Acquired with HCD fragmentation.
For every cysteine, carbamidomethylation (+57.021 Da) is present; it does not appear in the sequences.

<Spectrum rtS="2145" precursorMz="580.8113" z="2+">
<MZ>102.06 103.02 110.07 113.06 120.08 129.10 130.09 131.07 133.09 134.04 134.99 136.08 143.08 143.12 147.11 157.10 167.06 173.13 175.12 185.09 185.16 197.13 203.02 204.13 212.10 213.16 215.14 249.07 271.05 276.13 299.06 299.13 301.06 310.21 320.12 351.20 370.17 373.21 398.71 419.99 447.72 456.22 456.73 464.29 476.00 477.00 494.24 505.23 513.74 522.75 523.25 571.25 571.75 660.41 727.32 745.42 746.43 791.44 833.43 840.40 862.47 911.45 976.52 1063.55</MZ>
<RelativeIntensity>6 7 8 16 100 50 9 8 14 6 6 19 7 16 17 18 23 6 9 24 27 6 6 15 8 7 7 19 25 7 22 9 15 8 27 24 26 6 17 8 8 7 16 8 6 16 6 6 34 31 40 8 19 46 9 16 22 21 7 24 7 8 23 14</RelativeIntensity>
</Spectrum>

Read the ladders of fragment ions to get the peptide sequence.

Precursor m/z 580.8113, charge 2+, neutral mass 1159.608 Da.

Here is the y series, read from the C-terminus and starting from water plus a proton (19.018):
y1 147.11: +128.09 = K
y2 204.13: +57.02 = G
y3 351.20: +147.07 = F
y4 464.29: +113.09 = L/I
y6 660.41: +196.12 = maybe P + V; order not shown
y7 791.44: +131.03 = M
y8 862.47: +71.03 = A
y9 976.52: +114.05 = N
y10 1063.55: +87.03 = S
MH+ - last y ion: 97.07 = P

From a start of one proton (1.007), the b ions read from the N-terminal end:
b2 185.09: +184.08 = maybe P + S; order not shown
b3 299.13: +114.04 = N
b4 370.17: +71.04 = A

Reading, N- to C-terminus: PSNAM[gap 196.12]LFGK (unresolved stretches are given as masses). Any L could be I.

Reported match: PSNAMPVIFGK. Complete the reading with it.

- PV: calculated 196.121, observed 196.12
Its calculated mass is 1159.606 Da, and the precursor gives 1159.608.

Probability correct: 99%
Ions assigned:
120.08 immonium F
129.10 y1-H2O
660.41 y6
370.17 b4
351.20 y3
185.09 b2
976.52 y9
791.44 y7
157.10 a2
147.11 y1
204.13 y2
1063.55 y10
130.09 y1-NH3
299.13 b3
310.21 PVI internal
464.29 y4
862.47 y8